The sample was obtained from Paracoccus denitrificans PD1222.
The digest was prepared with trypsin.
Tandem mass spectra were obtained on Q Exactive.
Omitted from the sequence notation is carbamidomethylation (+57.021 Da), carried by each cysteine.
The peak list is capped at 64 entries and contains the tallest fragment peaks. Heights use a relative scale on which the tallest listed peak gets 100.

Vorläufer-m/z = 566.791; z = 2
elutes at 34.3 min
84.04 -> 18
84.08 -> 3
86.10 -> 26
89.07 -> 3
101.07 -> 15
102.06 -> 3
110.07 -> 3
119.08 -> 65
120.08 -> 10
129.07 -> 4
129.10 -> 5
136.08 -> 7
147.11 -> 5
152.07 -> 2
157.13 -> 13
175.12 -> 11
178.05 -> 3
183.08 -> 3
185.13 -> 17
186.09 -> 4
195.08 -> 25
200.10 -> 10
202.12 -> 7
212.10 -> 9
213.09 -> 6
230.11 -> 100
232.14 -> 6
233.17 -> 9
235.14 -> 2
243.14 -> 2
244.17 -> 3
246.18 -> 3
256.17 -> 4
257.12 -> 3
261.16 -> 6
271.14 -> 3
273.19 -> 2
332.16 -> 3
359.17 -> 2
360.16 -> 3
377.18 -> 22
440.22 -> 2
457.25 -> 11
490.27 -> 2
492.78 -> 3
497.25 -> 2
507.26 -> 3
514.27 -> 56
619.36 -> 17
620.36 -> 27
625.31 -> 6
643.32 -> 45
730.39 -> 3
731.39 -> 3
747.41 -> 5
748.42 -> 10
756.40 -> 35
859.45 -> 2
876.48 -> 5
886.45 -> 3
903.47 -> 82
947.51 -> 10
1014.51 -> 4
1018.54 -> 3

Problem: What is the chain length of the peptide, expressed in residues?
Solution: 10 amino acid residues.

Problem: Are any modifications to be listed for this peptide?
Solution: The answer is no.

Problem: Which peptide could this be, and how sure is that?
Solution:
  TQFLEGPQGR [very strong]

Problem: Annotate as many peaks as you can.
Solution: 84.04 imm(E-H2O); 86.10 imm(L/I); 101.07 imm(Q); 102.06 imm(E); 120.08 imm(F); 175.12 y1; 186.09 int QG; 202.12 a2; 212.10 b2-H2O; 213.09 b2-NH3; 230.11 b2; 232.14 y2; 233.17 int FL-CO; 243.14 int LE; 261.16 int FL; 359.17 b3-H2O; 360.16 b3-NH3; 377.18 b3; 440.22 y4-NH3; 457.25 y4; 490.27 b4; 497.25 y5-NH3; 507.26 y9-H2O++; 514.27 y5; 625.31 y6-H2O; 643.32 y6; 756.40 y7; 886.45 y8-NH3; 903.47 y8; 1014.51 y9-NH3

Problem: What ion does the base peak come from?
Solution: The peak at m/z 230.11 belongs to b2, i.e. the first 2 residues (TQ), charge 1+.

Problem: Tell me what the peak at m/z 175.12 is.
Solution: The identity of the m/z 175.12 peak is y1: the last residue (R), charge 1+.

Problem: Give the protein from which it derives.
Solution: Palmitoyl-protein thioesterase ABHD10, mitochondrial (Pden_0956, A1B0M3), residues 2 to 11.